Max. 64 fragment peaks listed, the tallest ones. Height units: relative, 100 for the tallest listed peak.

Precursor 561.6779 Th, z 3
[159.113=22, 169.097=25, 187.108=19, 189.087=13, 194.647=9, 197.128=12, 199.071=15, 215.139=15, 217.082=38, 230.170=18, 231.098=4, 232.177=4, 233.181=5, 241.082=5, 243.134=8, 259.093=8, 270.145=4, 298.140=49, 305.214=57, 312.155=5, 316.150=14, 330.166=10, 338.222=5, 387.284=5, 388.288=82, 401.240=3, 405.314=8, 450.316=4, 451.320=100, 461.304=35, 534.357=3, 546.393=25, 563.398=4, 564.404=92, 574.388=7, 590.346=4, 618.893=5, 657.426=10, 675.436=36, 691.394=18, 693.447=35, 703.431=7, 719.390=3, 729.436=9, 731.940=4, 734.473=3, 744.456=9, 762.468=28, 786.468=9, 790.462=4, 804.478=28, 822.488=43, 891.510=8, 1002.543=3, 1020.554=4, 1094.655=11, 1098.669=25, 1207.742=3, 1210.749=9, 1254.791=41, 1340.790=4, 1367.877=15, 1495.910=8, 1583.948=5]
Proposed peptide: VSELK[TMTpro]EELK[TMTpro] (0.99)
Modified residues: a TMTpro tag on K5 and a TMTpro tag on K9
Elemental formula: C63[13C]14H133N13[15N]4O23
Calculated mass: 1682.0111 Da
Precursor mass error: +0.4 ppm
Share of listed intensity explained: 70%
Bonds covered: 8 of 8
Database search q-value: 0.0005
Source protein: Heterogeneous nuclear ribonucleoprotein U (Hnrnpu, Q6IMY8)
Protein positions: 13-21
Protein's organism: Rattus norvegicus
Neutral mass: 1682.012 Da
Fragment assignments: 451.320 y1 | 564.404 y2 | 693.447 y3 | 822.488 y4 | 1254.791 y5 | 1367.877 y6 | 1583.948 y8 | 187.108 b2 | 316.150 b3 | 546.393 y2-18 | 675.436 y3-18 | 338.222 y3-18(2+) | 804.478 y4-18 | 618.893 y5-18(2+) | 169.097 b2-18 | 298.140 b3-18 | 159.113 a2 | 189.087 internal-SE-28 | 199.071 internal-SE-18 | 215.139 internal-EL-28 | 217.082 internal-SE | 231.098 internal-EE-28 | 241.082 internal-EE-18 | 243.134 internal-EL | 259.093 internal-EE | 312.155 internal-SEL-18 | 330.166 internal-SEL | 691.394 internal-K[TMTpro]EE | 762.468 internal-SELK[TMTpro] | 305.214 cleaved tag

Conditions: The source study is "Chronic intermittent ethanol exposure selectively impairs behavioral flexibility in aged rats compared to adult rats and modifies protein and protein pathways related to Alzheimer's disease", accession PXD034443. The specimen is from Rattus norvegicus. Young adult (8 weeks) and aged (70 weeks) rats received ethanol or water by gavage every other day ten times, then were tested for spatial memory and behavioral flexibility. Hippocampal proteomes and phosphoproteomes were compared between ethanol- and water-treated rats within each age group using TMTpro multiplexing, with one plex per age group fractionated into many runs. Sample details: material: hippocampus; time: young adult (8 weeks old at start); tmt mix: ethanol gavage and water gavage rats; fraction: 19. Proteins were subjected to digestion with trypsin. Measurements were performed with Q Exactive HF as the instrument.